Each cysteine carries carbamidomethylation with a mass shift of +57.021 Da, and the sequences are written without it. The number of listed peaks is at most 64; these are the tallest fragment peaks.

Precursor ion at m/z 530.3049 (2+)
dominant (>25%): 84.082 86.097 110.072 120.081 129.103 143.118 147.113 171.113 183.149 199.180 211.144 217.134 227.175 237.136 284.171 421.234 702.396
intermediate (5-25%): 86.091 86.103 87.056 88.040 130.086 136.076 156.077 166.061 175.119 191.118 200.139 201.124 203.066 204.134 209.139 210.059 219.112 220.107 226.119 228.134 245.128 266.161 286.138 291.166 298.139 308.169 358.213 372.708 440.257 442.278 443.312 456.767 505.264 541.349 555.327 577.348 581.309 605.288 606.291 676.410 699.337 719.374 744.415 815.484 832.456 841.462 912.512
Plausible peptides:
  FPLFTAVHK [99%]
Modifications: none; Calculated mass: 1058.5913 Da; Intensity explained: 44%; Protein: Probable glycerol-3-phosphate dehydrogenase 2 (gpdh-2, P34517); Protein positions: 362-370
Peak identities: K-NH3 immonium 84.08; L/I immonium 86.10; H immonium 110.07; F immonium 120.08; y1-H2O+ 129.10; y1-NH3+ 130.09; y1+ 147.11; a2+ 217.13; b2+ 245.13; y2-H2O+ 266.16; y2+ 284.17; b3+ 358.21; y8++ 456.77; y5+ 555.33; y6+ 702.40; y7+ 815.48

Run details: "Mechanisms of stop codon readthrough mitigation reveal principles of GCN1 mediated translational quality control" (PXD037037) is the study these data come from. Organisms in this study: Caenorhabditis elegans and Homo sapiens. The digest was prepared with trypsin. The instrument in this experiment was Q Exactive HF; ions were fragmented by HCD.